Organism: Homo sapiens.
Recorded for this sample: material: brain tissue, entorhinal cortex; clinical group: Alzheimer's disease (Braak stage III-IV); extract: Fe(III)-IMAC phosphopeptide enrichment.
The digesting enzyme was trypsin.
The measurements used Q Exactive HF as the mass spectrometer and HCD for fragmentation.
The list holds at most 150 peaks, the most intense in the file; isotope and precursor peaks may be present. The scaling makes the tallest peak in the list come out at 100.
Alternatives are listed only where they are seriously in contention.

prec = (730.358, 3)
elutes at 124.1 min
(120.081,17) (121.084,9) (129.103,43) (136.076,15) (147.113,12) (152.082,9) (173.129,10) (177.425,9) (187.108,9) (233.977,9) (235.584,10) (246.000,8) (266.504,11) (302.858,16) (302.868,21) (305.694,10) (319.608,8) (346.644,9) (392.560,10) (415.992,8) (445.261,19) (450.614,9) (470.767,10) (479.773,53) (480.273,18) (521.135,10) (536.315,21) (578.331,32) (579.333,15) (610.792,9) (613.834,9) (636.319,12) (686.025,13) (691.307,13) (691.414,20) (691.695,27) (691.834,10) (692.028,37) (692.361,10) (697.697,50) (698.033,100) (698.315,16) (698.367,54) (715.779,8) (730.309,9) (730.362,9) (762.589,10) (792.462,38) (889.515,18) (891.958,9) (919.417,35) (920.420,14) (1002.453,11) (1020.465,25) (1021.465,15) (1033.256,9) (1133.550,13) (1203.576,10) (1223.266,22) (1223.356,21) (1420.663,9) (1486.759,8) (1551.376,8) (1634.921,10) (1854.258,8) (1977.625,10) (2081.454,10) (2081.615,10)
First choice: KFNGEDIDTIS[Phospho]PTLGFNIK, near certain, 99%
Intensity explained: 55%; Taxon: Homo sapiens; Residues the ladder does not order: K1-D6, I7-D8, G15-I18
Peak assignments: 120.081 F immonium; 129.103 y1-H2O; 147.113 y1; 445.261 y8^2; 479.773 y9-H3PO4^2; 480.273 y9-H3PO4^2 iso1; 536.315 y10-H3PO4^2; 578.331 y5; 579.333 y5 iso1; 691.307 b6; 691.414 y6; 697.697 precursor-H3PO4^3; 698.033 precursor-H3PO4^3 iso1; 698.367 precursor-H3PO4^3 iso2; 730.362 precursor^3; 792.462 y7; 889.515 y8; 919.417 b8; 920.420 b8 iso1; 1002.453 b9-H2O; 1020.465 b9; 1021.465 b9 iso1; 1133.550 b10